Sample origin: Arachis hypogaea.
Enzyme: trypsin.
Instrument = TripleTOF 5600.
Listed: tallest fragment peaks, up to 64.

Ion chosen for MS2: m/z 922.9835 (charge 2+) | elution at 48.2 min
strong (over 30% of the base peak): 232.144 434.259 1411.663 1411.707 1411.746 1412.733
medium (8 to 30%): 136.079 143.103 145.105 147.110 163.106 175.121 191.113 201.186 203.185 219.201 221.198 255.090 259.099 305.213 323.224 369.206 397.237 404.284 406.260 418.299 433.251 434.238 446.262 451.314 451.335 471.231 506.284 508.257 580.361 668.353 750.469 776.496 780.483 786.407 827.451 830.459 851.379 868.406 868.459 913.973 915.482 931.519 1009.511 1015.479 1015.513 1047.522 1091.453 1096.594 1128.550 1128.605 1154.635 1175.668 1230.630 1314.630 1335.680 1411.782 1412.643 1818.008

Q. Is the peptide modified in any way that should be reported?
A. Yes. Modification entry: an iTRAQ 8-plex tag on the N-terminus.

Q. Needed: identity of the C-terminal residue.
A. Arginine, R.

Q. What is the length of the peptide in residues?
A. Its length is 13 residues.

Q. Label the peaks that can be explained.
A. 434.259: b1, 1411.707: y12, 232.144: y2, 1015.479: y9, 868.406: y8, 406.260: a1, 1128.550: y10, 830.459: b4, 175.121: y1, 1314.630: y11, 913.973: precursor-H2O++, 851.379: y8-NH3, 305.213: tag ion

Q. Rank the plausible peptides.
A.
#1 (itraq8)-EPWIFASLSYDGR [0.99]

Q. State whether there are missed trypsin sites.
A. Missed cleavages: none.

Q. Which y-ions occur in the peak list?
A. y1, y2, y8, y9, y10, y11 and y12.

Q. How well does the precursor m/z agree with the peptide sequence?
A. A theoretical m/z of 922.9779 puts the error at +6.1 ppm.

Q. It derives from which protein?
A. EIPR1-like beta-propeller domain-containing protein (Ahy_A01g002730, A0A445ERI0), residues 325 to 337; number of other genes with the same peptide: 1.